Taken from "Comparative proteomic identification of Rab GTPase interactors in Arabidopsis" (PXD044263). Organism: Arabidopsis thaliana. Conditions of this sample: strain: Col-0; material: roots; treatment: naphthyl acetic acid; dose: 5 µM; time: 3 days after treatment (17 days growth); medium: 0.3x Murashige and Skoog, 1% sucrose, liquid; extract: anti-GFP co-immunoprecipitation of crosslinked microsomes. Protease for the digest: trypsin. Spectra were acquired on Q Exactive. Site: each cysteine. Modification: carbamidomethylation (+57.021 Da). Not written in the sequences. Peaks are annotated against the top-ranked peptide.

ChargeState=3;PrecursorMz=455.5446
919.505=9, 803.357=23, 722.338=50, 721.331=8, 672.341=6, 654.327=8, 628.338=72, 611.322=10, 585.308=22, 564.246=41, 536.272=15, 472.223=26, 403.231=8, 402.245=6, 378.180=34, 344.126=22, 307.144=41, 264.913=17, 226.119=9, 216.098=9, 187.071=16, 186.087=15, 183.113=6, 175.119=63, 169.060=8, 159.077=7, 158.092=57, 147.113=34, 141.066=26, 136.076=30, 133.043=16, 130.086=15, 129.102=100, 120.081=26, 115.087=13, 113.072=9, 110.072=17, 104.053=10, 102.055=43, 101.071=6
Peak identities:
m/z 129.102: y1-H2O
m/z 102.055: imm(E)
m/z 307.144: y2
m/z 564.246: y5
m/z 378.180: y3
m/z 147.113: y1
m/z 472.223: b4
m/z 585.308: b5
m/z 344.126: int PMD
m/z 133.043: imm(C(cam))
m/z 130.086: y1-NH3
m/z 104.053: imm(M)
m/z 654.327: b6-H2O
m/z 672.341: b6
Peptide: KPMDLSEGEACK [0.99]
Modifications: only the fixed ones; Elemental formula: C55H93N15O21S2; Monoisotopic mass: 1363.6112 Da; Error: +0.6 ppm; Bonds covered: 7 of 11; Measured neutral mass: 1363.612 Da; Residues whose order the peaks leave open: K1-D4, G8-E9